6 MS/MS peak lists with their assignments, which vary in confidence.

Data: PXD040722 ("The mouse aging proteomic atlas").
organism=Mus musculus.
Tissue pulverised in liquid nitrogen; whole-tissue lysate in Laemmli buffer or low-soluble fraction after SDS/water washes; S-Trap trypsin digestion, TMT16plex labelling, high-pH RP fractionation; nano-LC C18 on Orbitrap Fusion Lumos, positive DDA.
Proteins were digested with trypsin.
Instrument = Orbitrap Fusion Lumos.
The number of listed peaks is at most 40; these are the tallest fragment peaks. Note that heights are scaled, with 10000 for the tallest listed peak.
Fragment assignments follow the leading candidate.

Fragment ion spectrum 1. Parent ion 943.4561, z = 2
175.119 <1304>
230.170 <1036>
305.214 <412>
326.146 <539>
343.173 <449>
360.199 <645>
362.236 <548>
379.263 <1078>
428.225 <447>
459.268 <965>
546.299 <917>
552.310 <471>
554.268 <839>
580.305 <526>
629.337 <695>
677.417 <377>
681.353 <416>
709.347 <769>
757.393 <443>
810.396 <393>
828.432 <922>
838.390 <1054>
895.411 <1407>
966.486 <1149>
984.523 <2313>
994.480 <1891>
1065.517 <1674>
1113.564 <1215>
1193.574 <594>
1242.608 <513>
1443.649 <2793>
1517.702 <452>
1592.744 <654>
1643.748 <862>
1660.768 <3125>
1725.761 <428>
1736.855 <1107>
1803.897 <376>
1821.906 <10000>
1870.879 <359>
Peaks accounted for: 175.119 y1 | 305.214 tag ion | 343.173 y3-NH3 | 360.199 y3 | 362.236 b1 | 459.268 y4 | 546.299 y5 | 552.310 a2 | 580.305 b2 | 629.337 y6-CH4SO | 681.353 a3 | 709.347 b3 | 757.393 y7-CH4SO | 810.396 a4 | 828.432 y8-CH4SO | 838.390 b4 | 895.411 b5 | 966.486 a6 | 984.523 y10-CH4SO | 994.480 b6 | 1065.517 b7 | 1113.564 y11-CH4SO | 1193.574 b8 | 1242.608 y12-CH4SO
Sequence: [+304.2071]-GW[+31.9898]EEGVAQM[+15.9949]SVGQR
Probability: 90%

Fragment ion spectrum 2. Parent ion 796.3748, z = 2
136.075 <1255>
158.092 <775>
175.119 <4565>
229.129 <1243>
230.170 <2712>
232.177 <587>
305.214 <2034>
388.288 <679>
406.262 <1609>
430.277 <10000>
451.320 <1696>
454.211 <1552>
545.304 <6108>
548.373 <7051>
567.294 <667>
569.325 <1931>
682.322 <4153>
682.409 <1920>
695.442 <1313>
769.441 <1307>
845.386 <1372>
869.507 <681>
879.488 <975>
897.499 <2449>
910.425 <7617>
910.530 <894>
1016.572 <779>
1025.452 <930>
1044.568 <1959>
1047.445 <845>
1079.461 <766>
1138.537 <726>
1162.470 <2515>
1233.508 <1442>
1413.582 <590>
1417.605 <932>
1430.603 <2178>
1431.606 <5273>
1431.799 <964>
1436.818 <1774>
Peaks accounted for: 136.075 Y immonium | 158.092 y1-NH3 | 175.119 y1 | 229.129 y2-NH3 | 305.214 tag ion | 430.277 y4 | 454.211 b1 | 545.304 y5 | 567.294 b2 | 682.322 b3 | 845.386 b4 | 910.425 y8 | 1025.452 y9 | 1047.445 b6 | 1138.537 y10 | 1162.470 b7 | 1233.508 b8
Sequence: [+304.2071]-C[+45.9877]LDYSDDALAR
Probability: 90%

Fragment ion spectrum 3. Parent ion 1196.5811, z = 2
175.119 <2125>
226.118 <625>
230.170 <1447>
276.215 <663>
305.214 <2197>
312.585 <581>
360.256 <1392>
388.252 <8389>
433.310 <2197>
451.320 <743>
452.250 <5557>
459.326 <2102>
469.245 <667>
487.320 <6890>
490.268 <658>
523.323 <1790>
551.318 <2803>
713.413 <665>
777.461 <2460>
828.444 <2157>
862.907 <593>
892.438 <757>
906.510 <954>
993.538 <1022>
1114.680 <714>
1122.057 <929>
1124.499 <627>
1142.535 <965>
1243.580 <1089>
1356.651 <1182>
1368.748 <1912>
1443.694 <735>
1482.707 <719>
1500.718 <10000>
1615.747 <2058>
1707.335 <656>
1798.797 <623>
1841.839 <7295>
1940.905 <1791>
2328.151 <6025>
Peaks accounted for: 175.119 y1 | 305.214 tag ion | 452.250 b1 | 487.320 b2-CH4SO | 523.323 a2 | 551.318 b2 | 713.413 b4-CH4SO | 777.461 y7 | 828.444 b5-CH4SO | 892.438 b5 | 906.510 y8 | 993.538 y9 | 1142.535 y10 | 1243.580 y11 | 1443.694 y13 | 1482.707 y14-H2O | 1500.718 y14 | 1615.747 y15 | 1841.839 y17 | 1940.905 y18
Sequence: [+304.2071]-M[+15.9949]VPEDGSLTC[+45.9877]SEAGVYVLR
Probability: 90%

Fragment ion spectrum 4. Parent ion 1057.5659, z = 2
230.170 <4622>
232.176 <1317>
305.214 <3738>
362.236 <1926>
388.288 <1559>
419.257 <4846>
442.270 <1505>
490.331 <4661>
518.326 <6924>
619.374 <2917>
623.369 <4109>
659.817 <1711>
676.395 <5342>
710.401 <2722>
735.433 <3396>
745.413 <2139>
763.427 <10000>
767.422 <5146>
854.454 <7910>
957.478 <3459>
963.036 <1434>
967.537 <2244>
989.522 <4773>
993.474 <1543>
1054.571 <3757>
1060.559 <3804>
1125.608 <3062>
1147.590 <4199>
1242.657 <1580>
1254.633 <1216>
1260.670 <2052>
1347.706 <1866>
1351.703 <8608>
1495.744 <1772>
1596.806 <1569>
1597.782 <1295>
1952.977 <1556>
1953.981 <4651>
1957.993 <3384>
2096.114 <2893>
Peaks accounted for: 305.214 tag ion | 362.236 b1 | 419.257 b2 | 490.331 a3 | 518.326 b3 | 619.374 b4 | 623.369 y3 | 676.395 b5 | 710.401 y4 | 735.433 a6 | 745.413 b6-H2O | 763.427 b6 | 767.422 y5 | 854.454 y6 | 967.537 y7 | 989.522 b8 | 1054.571 y8 | 1060.559 b9 | 1125.608 y9 | 1147.590 b10 | 1242.657 b11-H2O | 1260.670 b11 | 1347.706 b12 | 1351.703 y11 | 1495.744 y13 | 1596.806 y14
Sequence: [+304.2071]-GGVTGSPEASISGSK[+304.2071]GD
Probability: 99%

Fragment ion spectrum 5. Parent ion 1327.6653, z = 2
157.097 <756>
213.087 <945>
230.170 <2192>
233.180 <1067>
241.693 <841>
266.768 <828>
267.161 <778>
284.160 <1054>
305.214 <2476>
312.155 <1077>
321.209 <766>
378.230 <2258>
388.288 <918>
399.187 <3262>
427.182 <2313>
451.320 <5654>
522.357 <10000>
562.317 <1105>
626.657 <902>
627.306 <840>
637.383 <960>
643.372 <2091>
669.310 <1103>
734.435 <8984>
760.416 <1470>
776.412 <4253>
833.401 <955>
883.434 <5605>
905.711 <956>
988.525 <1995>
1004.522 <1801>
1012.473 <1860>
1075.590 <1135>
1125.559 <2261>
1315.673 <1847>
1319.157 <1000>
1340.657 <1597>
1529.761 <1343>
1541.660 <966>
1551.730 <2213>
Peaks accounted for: none made
Sequence: not identified

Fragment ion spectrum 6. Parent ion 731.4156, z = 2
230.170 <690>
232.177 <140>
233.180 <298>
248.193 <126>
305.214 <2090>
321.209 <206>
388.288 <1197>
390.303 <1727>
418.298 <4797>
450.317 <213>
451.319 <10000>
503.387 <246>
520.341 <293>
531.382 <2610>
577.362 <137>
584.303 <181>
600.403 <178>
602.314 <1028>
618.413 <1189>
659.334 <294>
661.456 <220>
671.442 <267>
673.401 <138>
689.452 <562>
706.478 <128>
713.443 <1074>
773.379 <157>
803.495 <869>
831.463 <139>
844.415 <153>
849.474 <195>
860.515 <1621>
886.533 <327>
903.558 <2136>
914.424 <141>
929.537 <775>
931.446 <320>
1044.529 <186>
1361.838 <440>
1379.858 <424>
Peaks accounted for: 305.214 tag ion | 390.303 a1 | 418.298 b1 | 451.319 y1 | 503.387 a2 | 531.382 b2 | 584.303 y2-H2O | 600.403 b3-H2O | 602.314 y2 | 618.413 b3 | 659.334 y3 | 661.456 a4 | 671.442 b4-H2O | 689.452 b4 | 773.379 y4 | 803.495 b5 | 844.415 y5 | 860.515 b6 | 914.424 y6-NH3 | 931.446 y6 | 1044.529 y7
Sequence: [+304.2071]-IISANGC[+47.9847]K[+304.2071]
Probability: 40%